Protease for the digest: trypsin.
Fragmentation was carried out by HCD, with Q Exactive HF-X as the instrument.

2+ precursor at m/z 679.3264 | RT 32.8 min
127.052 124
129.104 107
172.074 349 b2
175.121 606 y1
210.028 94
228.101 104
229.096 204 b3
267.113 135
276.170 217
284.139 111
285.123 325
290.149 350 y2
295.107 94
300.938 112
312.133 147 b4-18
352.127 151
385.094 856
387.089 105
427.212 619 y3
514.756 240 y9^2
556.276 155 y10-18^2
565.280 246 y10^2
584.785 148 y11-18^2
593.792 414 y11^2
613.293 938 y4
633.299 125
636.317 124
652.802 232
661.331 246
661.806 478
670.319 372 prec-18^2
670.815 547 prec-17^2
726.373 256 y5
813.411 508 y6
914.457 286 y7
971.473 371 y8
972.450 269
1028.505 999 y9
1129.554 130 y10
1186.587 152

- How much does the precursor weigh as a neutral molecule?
  M = (m/z − 1.00728) × 2 = 1356.638 Da.

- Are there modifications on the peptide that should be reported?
  None.

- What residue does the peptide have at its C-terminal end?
  R (arginine).

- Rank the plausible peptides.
  GNGTGGTSIWHDR, near certain, 99%

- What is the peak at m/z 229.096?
  Peak at m/z 229.096, assigned b3: the first 3 residues (GNG), charge 1+.